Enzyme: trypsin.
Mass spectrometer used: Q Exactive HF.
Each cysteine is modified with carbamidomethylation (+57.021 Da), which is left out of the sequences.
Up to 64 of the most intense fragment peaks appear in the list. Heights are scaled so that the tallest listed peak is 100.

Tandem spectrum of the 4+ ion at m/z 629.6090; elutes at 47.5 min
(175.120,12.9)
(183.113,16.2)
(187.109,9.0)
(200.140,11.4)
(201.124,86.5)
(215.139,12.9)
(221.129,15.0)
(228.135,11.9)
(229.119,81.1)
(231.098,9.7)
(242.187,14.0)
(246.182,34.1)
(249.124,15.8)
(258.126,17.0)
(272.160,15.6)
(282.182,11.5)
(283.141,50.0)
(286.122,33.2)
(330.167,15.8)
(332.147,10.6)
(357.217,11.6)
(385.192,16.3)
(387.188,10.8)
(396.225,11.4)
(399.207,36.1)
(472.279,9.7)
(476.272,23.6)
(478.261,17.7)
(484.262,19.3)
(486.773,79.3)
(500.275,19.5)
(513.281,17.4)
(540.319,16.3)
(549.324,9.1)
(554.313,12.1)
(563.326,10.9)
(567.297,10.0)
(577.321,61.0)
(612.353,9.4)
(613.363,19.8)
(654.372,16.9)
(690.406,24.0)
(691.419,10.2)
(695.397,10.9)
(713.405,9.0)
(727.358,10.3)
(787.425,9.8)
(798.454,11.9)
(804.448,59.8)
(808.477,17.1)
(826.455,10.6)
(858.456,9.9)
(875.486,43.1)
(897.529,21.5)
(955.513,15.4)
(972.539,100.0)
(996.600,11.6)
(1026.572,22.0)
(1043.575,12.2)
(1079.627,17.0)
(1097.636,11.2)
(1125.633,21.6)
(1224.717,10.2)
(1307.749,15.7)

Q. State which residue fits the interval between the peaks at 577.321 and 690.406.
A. Measured gap 113.085 versus residue mass 113.084: a match to leucine or isoleucine (L/I).

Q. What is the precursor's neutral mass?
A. It is 2514.407 Da, since (m/z − 1.00728) × 4 gives that value.

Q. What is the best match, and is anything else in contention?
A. VETGILKPGMVVTFAPANLTTEVK
Match probability: 0.99

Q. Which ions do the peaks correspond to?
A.
NL-CO internal	200.14
a2	201.12
LT internal	215.14
TF-CO internal	221.13
NL internal	228.14
b2	229.12
ET internal	231.10
LK internal	242.19
y2	246.18
TF internal	249.12
TGI internal	272.16
PAN internal	283.14
PGM internal	286.12
b3	330.17
TTE internal	332.15
y3-H2O	357.22
PGMV internal	385.19
b4	387.19
PANL internal	396.23
a5	472.28
y4	476.27
y9-NH3(2+)	478.26
PGMVV internal	484.26
y9(2+)	486.77
b5	500.28
y10-H2O(2+)	513.28
b11-H2O(2+)	554.31
b11(2+)	563.33
y5	577.32
b6	613.36
b13-H2O(2+)	654.37
y6	690.41
y7-NH3	787.43
y7	804.45
y8-NH3	858.46
y8	875.49
y9-NH3	955.51
y9	972.54
b10	1026.57
y10	1043.58
a11	1097.64
b11	1125.63
b13-H2O	1307.75

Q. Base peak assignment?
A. At m/z 972.539 the ion is y9, which denotes the last 9 residues (PANLTTEVK), charge 1+.

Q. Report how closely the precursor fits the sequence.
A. Using the theoretical m/z of 629.6015, one obtains an error of +12.0 ppm.